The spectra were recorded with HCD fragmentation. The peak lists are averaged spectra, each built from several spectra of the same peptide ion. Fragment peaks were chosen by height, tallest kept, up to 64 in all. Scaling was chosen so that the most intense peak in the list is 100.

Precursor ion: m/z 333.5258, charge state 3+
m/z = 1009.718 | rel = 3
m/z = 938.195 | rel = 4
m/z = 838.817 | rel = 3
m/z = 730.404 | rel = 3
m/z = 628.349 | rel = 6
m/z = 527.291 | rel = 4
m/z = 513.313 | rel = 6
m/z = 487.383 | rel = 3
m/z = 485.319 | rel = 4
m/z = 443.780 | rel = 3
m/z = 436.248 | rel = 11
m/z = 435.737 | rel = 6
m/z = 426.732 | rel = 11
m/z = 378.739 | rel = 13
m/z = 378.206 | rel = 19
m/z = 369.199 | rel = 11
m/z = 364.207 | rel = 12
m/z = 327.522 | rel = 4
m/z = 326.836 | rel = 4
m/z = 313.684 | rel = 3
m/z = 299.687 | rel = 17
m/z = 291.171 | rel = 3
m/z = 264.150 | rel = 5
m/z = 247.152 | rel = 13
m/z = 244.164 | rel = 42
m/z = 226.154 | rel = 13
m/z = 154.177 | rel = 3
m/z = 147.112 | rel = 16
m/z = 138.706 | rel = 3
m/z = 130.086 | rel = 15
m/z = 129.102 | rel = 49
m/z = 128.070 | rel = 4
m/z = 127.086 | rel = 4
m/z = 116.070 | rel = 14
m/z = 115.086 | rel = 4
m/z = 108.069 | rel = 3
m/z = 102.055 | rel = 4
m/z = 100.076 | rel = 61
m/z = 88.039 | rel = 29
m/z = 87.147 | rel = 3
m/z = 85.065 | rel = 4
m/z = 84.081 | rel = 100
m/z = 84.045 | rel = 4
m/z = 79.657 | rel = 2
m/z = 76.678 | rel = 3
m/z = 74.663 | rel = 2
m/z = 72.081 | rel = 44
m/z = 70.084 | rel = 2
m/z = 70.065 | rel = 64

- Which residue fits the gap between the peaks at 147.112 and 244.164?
  Here the gap is 97.052, a match for proline (P) with its residue mass of 97.053.

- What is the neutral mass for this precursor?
  Using (m/z − 1.00728) × 3, the mass is 997.556 Da.

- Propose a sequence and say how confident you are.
  V[Formyl]DKRVEPK [0.99]

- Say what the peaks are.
  147.112: y_1
244.164: y_2
378.739: y_6^2
436.248: y_7^2
291.171: y_7^3
527.291: b_4
264.150: b_4^2
313.684: b_5^2
378.206: b_6^2
426.732: b_7^2
129.102: y_1-18
130.086: y_1-17
226.154: y_2-18
369.199: b_6-18^2
100.076: a_1
327.522: p-18^3
513.313: int KRVE
70.065: imm(P)
72.081: imm(V)
84.045: imm(E-18)
84.081: imm(K-17)
88.039: imm(D)
102.055: imm(E)